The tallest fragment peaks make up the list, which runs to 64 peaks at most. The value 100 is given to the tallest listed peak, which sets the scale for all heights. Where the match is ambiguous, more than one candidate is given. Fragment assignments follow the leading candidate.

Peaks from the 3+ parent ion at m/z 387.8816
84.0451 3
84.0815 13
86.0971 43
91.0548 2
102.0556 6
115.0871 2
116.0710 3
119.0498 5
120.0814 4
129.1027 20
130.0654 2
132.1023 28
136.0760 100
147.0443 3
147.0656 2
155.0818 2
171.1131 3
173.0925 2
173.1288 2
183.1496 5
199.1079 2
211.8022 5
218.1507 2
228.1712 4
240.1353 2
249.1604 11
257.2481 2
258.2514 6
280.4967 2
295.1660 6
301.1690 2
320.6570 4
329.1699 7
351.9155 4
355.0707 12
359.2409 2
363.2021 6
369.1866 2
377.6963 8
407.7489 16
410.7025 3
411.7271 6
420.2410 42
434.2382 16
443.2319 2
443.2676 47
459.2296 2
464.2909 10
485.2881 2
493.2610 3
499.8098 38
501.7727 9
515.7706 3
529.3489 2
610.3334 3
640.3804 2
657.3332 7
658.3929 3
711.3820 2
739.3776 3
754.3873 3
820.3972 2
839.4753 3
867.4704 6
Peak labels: 84.0451 = imm. E-H2O, 84.0815 = imm. K-NH3, 86.0971 = imm. L/I, 102.0556 = imm. E, 132.1023 = y1, 136.0760 = imm. Y, 240.1353 = b2-H2O, 295.1660 = y2, 320.6570 = b5-NH3²⁺, 329.1699 = b5²⁺, 369.1866 = b6-NH3²⁺, 377.6963 = b6²⁺, 434.2382 = b7²⁺, 515.7706 = b8²⁺, 657.3332 = b5, 754.3873 = b6, 839.4753 = a7, 867.4704 = b7
Potential peptides:
- KEQRDPIYL - 0.99
Theoretical neutral mass: 1160.6190 Da | Error: +3.4 ppm | Explained intensity: 45% | Cleavages seen: 4 of 8 | From protein: Disks large homolog 5 (DLG5, Q8TDM6) | Position in protein: 1849-1857 | Neutral mass: 1160.623 Da

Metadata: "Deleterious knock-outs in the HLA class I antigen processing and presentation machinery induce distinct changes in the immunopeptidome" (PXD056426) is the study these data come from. Source organism: Homo sapiens. The study examines how knocking out single genes of the HLA class I antigen processing and presentation machinery (B2M, TAP1, TAP2, TAPBP, IRF2, PDIA3, ERAP1, GANAB, SPPL3, CANX, CALR) in isogenic HAP1 cells changes the presented immunopeptidome compared with wild type cells. Three biological replicates per clone were immunoprecipitated for HLA-I peptides and measured by DDA and DIA, alongside shotgun proteomics. HLA-I complexes immunoprecipitated with cross-linked W6/32 antibody from 10^8 cells, C18 desalting, iRT spike-in; Easy-nLC 1200 with 450 mm C18 column, 120 min gradient, Q Exactive HF-X, DDA Top20 and DIA. Conditions of this sample: strain: HAP1; material: cultured cells; extract: HLA class I immunopeptides (W6/32 immunoprecipitation). There was no protease digestion in this experiment. Acquired with HCD fragmentation.